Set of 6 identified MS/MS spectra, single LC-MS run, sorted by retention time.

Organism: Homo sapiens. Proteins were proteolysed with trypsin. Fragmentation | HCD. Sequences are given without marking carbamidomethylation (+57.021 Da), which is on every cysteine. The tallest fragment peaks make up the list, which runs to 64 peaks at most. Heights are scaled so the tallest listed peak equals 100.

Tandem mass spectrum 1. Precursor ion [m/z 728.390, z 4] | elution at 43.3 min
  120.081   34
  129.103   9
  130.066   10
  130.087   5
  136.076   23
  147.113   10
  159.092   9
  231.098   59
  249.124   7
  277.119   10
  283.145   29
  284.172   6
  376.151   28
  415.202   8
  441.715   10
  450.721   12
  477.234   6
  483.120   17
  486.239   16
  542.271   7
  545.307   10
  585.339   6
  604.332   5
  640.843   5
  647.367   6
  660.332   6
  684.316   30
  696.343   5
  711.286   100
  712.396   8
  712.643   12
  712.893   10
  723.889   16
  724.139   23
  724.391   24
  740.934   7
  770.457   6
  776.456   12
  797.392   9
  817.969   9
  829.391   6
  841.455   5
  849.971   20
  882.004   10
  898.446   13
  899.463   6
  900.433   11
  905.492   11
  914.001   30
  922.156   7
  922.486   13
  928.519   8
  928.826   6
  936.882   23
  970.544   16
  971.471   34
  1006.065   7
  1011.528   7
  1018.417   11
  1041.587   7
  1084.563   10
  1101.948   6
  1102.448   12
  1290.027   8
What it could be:
- QRQEWTAAIQM[+15.9949]AIRLQAEGKTSLHK (99%)
Modified residues: oxidation on M11
Share of listed intensity explained: 46%
Protein's organism: Homo sapiens
Residues whose order the peaks leave open: Q1-E4, W5-T6, I13-Q16, A17-E18, G19-K20, T21-L23
Ion assignments:
b8 971.471
y16(2+) 914.001
prec-NH3(4+) isotope 724.391
prec-NH3(4+) 724.139
y15(2+) 849.971
b8(2+) 486.239
prec-H2O(4+) 723.889
y9 970.544
b24(3+) isotope 922.486
b7(2+) 450.721
prec-CH4SO(4+) isotope 712.643
y14(2+) 776.456
y16-NH3(2+) 905.492
b7 900.433
y16-CH4SO(2+) 882.004
y1 147.113
prec-CH4SO(4+) 2nd isotope 712.893
b7-H2O(2+) 441.715
b9 1084.563
y1-H2O 129.103
y15-CH4SO(2+) 817.969
Imm-W 159.092
b6(2+) 415.202
prec-CH4SO(4+) 712.396
y18(2+) 1006.065
b4 542.271
y19(2+) 1041.587
b24(3+) 922.156
y13(2+) 740.934
y7 770.457
y5 585.339
b6 829.391
y17(3+) 647.367
y2 284.172
b8-H2O(2+) 477.234
y15-NH3(2+) 841.455
y1-NH3 130.087

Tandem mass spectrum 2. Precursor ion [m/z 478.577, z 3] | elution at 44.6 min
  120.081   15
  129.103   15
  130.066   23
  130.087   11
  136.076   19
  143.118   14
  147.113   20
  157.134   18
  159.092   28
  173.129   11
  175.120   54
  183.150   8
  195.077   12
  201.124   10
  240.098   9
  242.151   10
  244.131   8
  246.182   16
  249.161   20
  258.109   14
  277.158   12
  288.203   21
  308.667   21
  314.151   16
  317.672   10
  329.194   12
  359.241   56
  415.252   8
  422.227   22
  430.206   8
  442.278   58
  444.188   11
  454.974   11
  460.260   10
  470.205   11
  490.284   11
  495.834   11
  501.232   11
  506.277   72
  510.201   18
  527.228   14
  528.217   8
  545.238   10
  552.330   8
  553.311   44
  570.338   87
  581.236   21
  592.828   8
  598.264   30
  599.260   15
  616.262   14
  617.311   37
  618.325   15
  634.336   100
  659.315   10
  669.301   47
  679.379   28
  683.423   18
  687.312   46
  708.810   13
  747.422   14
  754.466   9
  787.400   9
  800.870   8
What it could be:
- QEWTAAIQM[+15.9949]AIR (99%)
Modified residues: oxidation on M9
Share of listed intensity explained: 57%
Protein's organism: Homo sapiens
Residues whose order the peaks leave open: Q1-E2
Ion assignments:
y5 634.336
y5-CH4SO 570.338
y4 506.277
y4-CH4SO 442.278
y3 359.241
y1 175.120
b6-H2O 669.301
b6 687.312
y5-NH3 617.311
b5-H2O 598.264
Imm-W 159.092
y2 288.203
y6-CH4SO 683.423
b2 258.109
b4-H2O 527.228
y6 747.422
b3 444.188
b4 545.238
y5(2+) 317.672
int. IQ 242.151
a6 659.315
b2-H2O 240.098
int. WTAA 430.206
int. TAA 244.131

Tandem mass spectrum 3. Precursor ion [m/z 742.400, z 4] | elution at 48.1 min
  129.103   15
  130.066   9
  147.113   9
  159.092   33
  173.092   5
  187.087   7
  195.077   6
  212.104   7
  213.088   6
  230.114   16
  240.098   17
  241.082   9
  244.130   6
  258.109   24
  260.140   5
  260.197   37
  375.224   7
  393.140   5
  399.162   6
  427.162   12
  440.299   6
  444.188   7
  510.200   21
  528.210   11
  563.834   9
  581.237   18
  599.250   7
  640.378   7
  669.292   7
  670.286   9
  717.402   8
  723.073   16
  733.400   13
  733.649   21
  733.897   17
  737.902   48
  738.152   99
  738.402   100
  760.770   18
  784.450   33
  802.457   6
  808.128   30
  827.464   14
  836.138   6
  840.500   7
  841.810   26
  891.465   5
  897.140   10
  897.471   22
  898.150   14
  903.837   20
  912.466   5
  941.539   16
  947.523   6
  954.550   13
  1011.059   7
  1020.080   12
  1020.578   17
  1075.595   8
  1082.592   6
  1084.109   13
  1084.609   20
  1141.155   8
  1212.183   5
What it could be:
- QEWTAAIQMAIRLQAEGKTSLHKDLK (99%)
Modified residues: none
Share of listed intensity explained: 73%
Protein's organism: Homo sapiens
Residues whose order the peaks leave open: Q1-E2, A10-R12, L13-E16, G17-K18, S20-L21, H22-K23
Ion assignments:
prec-NH3(4+) isotope 738.402
prec-NH3(4+) 738.152
prec-H2O(4+) 737.902
y2 260.197
y14(2+) 784.450
Imm-W 159.092
y22(3+) 808.128
y23(3+) 841.810
b2 258.109
y24(3+) 903.837
y19(2+) isotope 1084.609
y20(3+) 760.770
y18(2+) isotope 1020.578
b2-H2O 240.098
y19(3+) 723.073
y8 941.539
a2 230.114
y1-H2O 129.103
y19(2+) 1084.109
y17(2+) 954.550
y18(2+) 1020.080
b3-NH3 427.162
b4-NH3 528.210
b2-NH3 241.082
y1 147.113
b6-NH3 670.286
y10(2+) 563.834
y19-NH3(2+) 1075.595
b3 444.188
y3 375.224
b5-NH3 599.250
y5 640.378
y7 840.500
int. KD 244.130
b16-NH3(2+) 912.466
int. TA 173.092

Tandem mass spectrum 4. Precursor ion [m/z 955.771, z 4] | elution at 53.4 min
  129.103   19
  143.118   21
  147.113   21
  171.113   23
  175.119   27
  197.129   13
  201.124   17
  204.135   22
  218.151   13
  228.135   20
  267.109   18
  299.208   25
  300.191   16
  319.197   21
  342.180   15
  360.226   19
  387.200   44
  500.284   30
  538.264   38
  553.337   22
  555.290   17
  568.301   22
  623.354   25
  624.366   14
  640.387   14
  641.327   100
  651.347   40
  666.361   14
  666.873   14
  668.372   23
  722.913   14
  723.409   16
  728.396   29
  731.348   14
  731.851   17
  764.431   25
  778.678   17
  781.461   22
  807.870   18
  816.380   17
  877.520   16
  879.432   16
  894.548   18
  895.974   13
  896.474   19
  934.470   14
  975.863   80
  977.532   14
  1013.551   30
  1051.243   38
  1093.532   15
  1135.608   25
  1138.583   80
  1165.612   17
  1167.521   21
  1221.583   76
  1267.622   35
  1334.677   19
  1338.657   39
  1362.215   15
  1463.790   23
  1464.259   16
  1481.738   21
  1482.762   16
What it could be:
- LGGVNNILLPQGRPPVFQQPVIFLGADVTHPPAGDGK as its M+1 isotope (85%)
Modified residues: none
Share of listed intensity explained: 55%
Protein's organism: Homo sapiens
Residues whose order the peaks leave open: L1-G2, V4-N6, P10-Q19, P20-I22, G25-A26, D27-V28, T29-H30, P31-D35
Ion assignments:
y7 641.327
y28(3+) 975.863
y22-NH3(2+) 1138.583
y13 1221.583
b7-NH3 651.347
y30(3+) 1051.243
b6-NH3 538.264
y29(3+) 1013.551
b8-NH3 764.431
b7 668.372
b2 171.113
b8 781.461
y2 204.135
y1 147.113
y15 1481.738
a2 143.118
b3 228.135
y1-H2O 129.103
y14 1334.677
y18(2+) isotope 896.474
b9 894.548
b6 555.290
int. VT 201.124
b9-NH3 877.520
y9 879.432
int. NNI 342.180
y11 1093.532
int. PV 197.129
y18(2+) 895.974

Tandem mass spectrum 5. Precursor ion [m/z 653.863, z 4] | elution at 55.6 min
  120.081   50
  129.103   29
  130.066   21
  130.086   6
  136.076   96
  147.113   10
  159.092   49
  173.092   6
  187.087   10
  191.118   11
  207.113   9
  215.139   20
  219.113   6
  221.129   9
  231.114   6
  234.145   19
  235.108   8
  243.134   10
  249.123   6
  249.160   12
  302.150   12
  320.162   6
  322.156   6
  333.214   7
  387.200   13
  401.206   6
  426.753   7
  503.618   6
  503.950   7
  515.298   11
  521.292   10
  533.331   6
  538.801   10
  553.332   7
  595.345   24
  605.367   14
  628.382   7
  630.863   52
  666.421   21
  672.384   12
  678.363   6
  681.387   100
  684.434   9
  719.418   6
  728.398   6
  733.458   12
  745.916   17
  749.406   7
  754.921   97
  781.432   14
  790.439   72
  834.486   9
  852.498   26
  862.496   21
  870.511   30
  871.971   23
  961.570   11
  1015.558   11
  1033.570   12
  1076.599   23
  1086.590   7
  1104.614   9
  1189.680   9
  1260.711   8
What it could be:
- ELLKSIWYAFTALDVEKSGKVSK (99%)
Modified residues: none
Share of listed intensity explained: 89%
Protein's organism: Homo sapiens
Residues whose order the peaks leave open: E1-L2, L3-I6, S18-K20
Ion assignments:
y13(2+) 681.387
y14(2+) 754.921
Imm-Y 136.076
y15(2+) 790.439
y12(2+) 630.863
Imm-F 120.081
Imm-W 159.092
b7 870.511
y1-H2O 129.103
b7-H2O 852.498
y11(2+) 595.345
y16(2+) 871.971
y10 1076.599
b6-H2O 666.421
y8 862.496
a2 215.139
y2 234.145
y14-H2O(2+) 745.916
y6 605.367
y15-H2O(2+) 781.432
y13-H2O(2+) 672.384
y7 733.458
int. AFT-H2O 302.150
b8 1033.570
y9 961.570
int. AF-CO 191.118
int. KSIW 515.298
b8-H2O 1015.558
y1 147.113
y10(2+) 538.801
b2 243.134
b6 684.434
b9 1104.614
int. FT-CO 221.129
y11 1189.680
int. YA-CO 207.113
int. YA 235.108
y12 1260.711
b7-H2O(2+) 426.753
y14(3+) isotope 503.950
y3 333.214
b5-H2O 553.332
int. FT 249.123
y1-NH3 130.086
int. AF 219.113
y14(3+) 503.618
int. FT-H2O 231.114
int. AFT 320.162
int. TA 173.092
int. TALD 401.206

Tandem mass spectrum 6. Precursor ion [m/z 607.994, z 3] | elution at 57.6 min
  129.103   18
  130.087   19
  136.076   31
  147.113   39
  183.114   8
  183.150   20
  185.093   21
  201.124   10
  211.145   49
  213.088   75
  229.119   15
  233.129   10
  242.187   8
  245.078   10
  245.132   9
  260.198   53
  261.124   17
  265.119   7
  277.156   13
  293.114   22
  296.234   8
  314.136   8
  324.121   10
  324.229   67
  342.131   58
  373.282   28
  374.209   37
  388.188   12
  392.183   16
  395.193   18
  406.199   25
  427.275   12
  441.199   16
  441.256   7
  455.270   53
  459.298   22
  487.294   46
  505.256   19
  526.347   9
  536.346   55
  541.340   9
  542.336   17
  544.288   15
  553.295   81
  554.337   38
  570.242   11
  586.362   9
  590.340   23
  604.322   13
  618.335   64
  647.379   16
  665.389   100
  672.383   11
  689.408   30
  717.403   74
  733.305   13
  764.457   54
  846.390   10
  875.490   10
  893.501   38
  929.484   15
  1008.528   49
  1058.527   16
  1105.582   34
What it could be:
- YPLIMVPDEVEYLLK (95%)
Modified residues: none
Share of listed intensity explained: 91%
Protein's organism: Homo sapiens
Residues whose order the peaks leave open: Y1-P2
Ion assignments:
y5 665.389
y9(2+) 553.295
int. PD 213.088
b6 717.403
int. PLI 324.229
b5 618.335
int. PDE 342.131
y4 536.346
y6 764.457
y2 260.198
int. PLIM 455.270
int. PL 211.145
y8 1008.528
b4 487.294
y1 147.113
y7 893.501
int. PLIMV 554.337
b3 374.209
y9 1105.582
Imm-Y 136.076
a6 689.408
y3 373.282
int. EYL 406.199
a5 590.340
a4 459.298
int. EY 293.114
int. PD-CO 185.093
int. PL-CO 183.150
y1-NH3 130.087
y1-H2O 129.103
b2 261.124
int. VEY 392.183
b9 1058.527
int. VPDE 441.199
y5-H2O 647.379
y9-H2O(2+) 544.288
int. EV 229.119
b8 929.484
int. PDEVEY 733.305
int. YL 277.156
int. EYL-H2O 388.188
int. PDEVE 570.242
int. DE 245.078
y7-H2O 875.490
int. PDE-H2O 324.121
int. EV-CO 201.124
a2 233.129
int. IM 245.132
y2-H2O 242.187
int. IMVP 441.256
int. EY-CO 265.119